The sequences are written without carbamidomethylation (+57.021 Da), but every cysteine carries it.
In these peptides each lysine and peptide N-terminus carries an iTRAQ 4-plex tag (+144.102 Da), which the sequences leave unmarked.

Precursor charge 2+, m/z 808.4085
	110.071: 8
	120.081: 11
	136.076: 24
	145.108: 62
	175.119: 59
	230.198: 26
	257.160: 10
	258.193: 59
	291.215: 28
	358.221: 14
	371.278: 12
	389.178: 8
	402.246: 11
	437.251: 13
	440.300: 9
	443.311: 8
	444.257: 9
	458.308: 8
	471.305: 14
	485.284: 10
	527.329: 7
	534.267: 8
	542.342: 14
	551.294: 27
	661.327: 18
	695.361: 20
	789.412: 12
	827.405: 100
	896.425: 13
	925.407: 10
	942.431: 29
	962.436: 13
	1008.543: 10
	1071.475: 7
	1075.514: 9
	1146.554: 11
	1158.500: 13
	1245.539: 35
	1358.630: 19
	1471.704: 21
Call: LISSEN(+0.98)FENYVR (confidence 0.99)
Modified residues: deamidation on N6 | Monoisotopic mass: 1614.8011 Da | Precursor error: +0.8 ppm | Explained intensity: 70% | Bonds covered: 9 of 11 | Precursor neutral mass: 1614.802 Da
Fragment ions: 120.081 (immonium F), 136.076 (immonium Y), 145.108 (tag ion), 175.119 (y1), 230.198 (a1), 257.160 (y2-NH3), 258.193 (b1), 371.278 (b2), 437.251 (y3), 440.300 (b3-H2O), 458.308 (b3), 527.329 (b4-H2O), 534.267 (y4-NH3), 551.294 (y4), 789.412 (b6), 827.405 (y6), 925.407 (y7-NH3), 942.431 (y7), 1071.475 (y8), 1158.500 (y9), 1245.539 (y10), 1358.630 (y11)

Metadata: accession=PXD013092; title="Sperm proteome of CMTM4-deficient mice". Derived from Mus musculus. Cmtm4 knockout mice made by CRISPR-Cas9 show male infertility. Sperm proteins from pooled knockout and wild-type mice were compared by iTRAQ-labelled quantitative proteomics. Recorded for this sample: material: sperm; itraq mix: Cmtm4 knockout and wild type. The protease used was trypsin. MS instrument: Q Exactive.